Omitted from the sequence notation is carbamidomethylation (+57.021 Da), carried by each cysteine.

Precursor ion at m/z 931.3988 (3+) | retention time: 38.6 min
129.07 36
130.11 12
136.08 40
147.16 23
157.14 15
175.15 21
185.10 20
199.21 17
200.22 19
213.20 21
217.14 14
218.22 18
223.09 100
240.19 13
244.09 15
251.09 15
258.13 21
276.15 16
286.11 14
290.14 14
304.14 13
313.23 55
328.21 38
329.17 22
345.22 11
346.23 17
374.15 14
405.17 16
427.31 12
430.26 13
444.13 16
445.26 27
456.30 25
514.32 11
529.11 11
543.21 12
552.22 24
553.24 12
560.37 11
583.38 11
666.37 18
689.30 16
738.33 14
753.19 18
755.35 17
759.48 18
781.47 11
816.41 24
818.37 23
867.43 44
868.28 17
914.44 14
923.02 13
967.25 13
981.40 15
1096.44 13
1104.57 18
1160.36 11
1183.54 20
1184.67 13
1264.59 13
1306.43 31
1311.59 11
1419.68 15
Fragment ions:
  129.07 y1-H2O+
  136.08 immonium Y
  147.16 y1+
  200.22 y2-H2O+
  218.22 y2+
  223.09 a2+
  251.09 b2+
  328.21 y3-H2O+
  346.23 y3+
  427.31 y4-H2O+
  445.26 y4+
  560.37 y5+
  689.30 y6+ or b6-NH3+
  818.37 y7+
  981.40 y8+
  1096.44 y9+
  1183.54 y10+
  1184.67 y10+ isotope
  1306.43 b12+
First choice: SYPDDKPLSSESSSESDYEEDVQAK (99%)
Formula: C116H174N28O52
Mass error: -3.1 ppm
Share of listed intensity explained: 39%
Cleavages seen: 11 of 24
Protein: Protein FAM133A (FAM133A, Q8N9E0)
Position in protein: 183-207
Stretches of unproven order: S1-Y2, P3-S12, S13-E15

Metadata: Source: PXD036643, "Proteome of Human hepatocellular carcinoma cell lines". Organism(s): Homo sapiens. The digesting enzyme was trypsin. Fragmentation by HCD; spectra measured on Q Exactive HF. Fragment m/z values are accurate only to about 0.5.